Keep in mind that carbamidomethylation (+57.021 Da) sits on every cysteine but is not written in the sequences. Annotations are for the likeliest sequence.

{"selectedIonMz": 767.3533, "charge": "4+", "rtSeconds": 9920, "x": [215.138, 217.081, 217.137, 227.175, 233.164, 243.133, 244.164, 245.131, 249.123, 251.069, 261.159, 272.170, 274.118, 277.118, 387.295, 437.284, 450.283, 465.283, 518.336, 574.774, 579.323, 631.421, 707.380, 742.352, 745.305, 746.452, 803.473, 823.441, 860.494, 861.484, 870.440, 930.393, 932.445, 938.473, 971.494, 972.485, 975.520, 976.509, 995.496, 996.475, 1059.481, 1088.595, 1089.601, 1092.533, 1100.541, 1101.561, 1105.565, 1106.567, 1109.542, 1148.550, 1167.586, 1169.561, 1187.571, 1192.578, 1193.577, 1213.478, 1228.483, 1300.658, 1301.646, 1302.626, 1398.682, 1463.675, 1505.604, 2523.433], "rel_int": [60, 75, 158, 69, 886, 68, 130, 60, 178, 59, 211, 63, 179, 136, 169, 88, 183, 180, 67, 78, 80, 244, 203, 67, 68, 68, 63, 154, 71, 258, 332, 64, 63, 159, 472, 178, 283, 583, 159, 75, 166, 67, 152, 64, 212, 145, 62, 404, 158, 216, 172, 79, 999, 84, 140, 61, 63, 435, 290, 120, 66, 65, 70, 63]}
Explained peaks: 233.164 a2, 261.159 b2, 450.283 y3, 579.323 y4, 707.380 y5, 870.440 y6, 971.494 y7, 1100.541 y8, 1169.561 y9-H2O, 1187.571 y9, 1300.658 y10
Rank 1: LFEGENEHLSSMNNYLSETYQEFRK at M+1
Assignment confidence: 55%
Other contenders: LFEGEN[Deamidated]EHLSSMNNYLSETYQEFRK (prob. 15%); LFEGENEHLSSMN[Deamidated]NYLSETYQEFRK (prob. 15%); LFEGENEHLSSMNN[Deamidated]YLSETYQEFRK (prob. 5%)
Source protein: Ras GTPase-activating-like protein IQGAP2 (IQGAP2, Q13576); Observed mass: 3065.384 Da (M+1 peak)

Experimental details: The origin of the sample is Homo sapiens. Conditions of this sample: material: colon mucosa biopsy; clinical group: rheumatoid arthritis, gastrointestinal healthy; method: label-free LC-MS/MS, Q Exactive Plus, positive DDA. The peptides result from digestion with trypsin. The technique used to fragment the peptides was HCD.